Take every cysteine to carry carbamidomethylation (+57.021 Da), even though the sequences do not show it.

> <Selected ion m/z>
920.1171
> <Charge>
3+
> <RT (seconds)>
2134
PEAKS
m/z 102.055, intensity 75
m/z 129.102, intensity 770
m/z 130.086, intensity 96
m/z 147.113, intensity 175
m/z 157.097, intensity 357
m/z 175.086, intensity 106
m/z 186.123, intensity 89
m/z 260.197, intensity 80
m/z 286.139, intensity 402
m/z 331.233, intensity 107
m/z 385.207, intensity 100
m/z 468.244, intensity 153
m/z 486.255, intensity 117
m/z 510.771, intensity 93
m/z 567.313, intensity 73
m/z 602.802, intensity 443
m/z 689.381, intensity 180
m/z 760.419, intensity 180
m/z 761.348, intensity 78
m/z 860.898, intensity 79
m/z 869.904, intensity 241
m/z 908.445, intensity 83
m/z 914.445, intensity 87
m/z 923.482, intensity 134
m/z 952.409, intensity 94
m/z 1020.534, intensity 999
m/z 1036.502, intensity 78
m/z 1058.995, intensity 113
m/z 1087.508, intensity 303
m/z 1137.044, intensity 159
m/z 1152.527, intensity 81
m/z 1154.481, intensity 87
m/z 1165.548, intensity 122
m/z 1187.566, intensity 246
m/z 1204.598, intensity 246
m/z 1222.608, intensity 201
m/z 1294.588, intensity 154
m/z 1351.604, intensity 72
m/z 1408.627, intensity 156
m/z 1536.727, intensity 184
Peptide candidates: {"GVEVTVGHEQEEGGKW[+15.9949]PYAGTAEAIK": "fairly high"}
Modifications: oxidation on W16
Formula: C121H184N32O42
Theoretical neutral mass: 2757.3246 Da
Matched intensity: 94%
Bond coverage: 20 of 25
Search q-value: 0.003
Protein's organism: Homo sapiens
Stretches of unproven order: G1-V2, H8-E9, G20-E23
Ions assigned: 1020.53 [y10], 129.10 [a2], 602.80 [y11-H2O++], 286.14 [b3], 157.10 [b2], 1087.51 [y20++], 1204.60 [y11-H2O], 1187.57 [y22++], 869.90 [b16++], 1222.61 [y11], 1536.73 [b15], 760.42 [y8], 689.38 [y7], 147.11 [y1], 1137.04 [y21++], 1408.63 [b14], 1294.59 [b12], 468.24 [b5-H2O], 923.48 [y9], 1165.55 [b11], 486.26 [b5], 1059.00 [y19++], 331.23 [y3], 385.21 [b4], 130.09 [y1-NH3], 510.77 [y10++], 186.12 [int(GK)], 914.45 [p-NH3+++], 908.45 [b9], 260.20 [y2], 860.90 [b16-H2O++], 1036.50 [b10], 102.06 [immonium E], 567.31 [b6-H2O], 1351.60 [b13]

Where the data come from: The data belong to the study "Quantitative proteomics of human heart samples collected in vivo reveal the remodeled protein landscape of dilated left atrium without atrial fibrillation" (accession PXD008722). Sample organism: Homo sapiens. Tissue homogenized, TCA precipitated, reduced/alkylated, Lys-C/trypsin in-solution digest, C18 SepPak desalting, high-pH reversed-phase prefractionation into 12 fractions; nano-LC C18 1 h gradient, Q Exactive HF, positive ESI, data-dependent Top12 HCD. Sample conditions: material: right atrium biopsy; clinical group: mitral valve regurgitation; fraction: 2. Digestion: trypsin. Which fragmentation method? HCD.